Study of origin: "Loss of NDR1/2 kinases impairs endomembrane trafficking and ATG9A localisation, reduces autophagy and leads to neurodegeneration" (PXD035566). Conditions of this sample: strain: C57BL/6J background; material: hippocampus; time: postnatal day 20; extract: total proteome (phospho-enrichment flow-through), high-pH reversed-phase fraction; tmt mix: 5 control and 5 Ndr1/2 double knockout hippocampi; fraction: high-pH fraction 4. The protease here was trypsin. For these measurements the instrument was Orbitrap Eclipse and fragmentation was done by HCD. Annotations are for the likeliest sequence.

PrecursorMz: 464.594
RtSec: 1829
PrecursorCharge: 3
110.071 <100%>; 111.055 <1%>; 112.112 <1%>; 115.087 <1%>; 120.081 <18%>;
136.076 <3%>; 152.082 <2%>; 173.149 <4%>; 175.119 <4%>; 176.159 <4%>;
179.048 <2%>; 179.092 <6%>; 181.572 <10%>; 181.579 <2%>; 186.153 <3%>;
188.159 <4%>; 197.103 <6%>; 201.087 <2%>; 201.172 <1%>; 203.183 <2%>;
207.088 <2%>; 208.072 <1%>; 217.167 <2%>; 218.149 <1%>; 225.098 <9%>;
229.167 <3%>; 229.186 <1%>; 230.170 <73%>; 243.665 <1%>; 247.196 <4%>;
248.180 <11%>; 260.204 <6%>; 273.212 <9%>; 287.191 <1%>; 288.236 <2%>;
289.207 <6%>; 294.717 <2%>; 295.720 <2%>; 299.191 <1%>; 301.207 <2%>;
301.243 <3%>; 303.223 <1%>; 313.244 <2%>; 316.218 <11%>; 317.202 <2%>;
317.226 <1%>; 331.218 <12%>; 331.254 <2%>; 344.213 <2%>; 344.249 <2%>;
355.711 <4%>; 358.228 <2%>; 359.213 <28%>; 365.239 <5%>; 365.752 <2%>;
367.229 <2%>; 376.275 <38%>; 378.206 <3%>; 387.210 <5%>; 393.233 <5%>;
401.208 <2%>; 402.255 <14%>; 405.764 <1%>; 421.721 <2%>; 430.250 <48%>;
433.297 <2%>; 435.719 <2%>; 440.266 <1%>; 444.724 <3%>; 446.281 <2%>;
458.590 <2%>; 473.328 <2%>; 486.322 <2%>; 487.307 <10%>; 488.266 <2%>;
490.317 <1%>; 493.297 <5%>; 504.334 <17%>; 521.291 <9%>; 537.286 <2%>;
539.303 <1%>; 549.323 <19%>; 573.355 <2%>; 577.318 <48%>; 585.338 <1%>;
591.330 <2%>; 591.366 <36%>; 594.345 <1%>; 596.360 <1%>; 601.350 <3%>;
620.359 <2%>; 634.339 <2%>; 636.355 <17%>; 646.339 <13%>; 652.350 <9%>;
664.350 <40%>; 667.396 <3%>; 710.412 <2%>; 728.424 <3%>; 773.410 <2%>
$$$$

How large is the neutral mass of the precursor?
1390.760 Da, where the mass equals 3 times (m/z − 1.00728).

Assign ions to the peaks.
376.275: y1 | 504.334: y2 | 591.366: y3 | 728.424: y4 | 359.213: b1 | 430.250: b2 | 577.318: b3 | 664.350: b4 | 401.208: b5++ | 444.724: b6++ | 486.322: y2-H2O | 487.307: y2-NH3 | 573.355: y3-H2O | 710.412: y4-H2O | 355.711: y4-H2O++ | 646.339: b4-H2O | 435.719: b6-H2O++ | 331.218: a1 | 402.255: a2 | 549.323: a3 | 636.355: a4 | 458.590: precursor-H2O+++ | 197.103: int. SH-CO | 207.088: int. SH-H2O | 225.098: int. SH | 110.071: immonium H | 120.081: immonium F | 230.170: tag ion

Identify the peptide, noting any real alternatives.
1) [TMT6plex]-EAFSHSQK[TMT6plex] (almost certain, 99%)

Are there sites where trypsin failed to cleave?
No missed sites.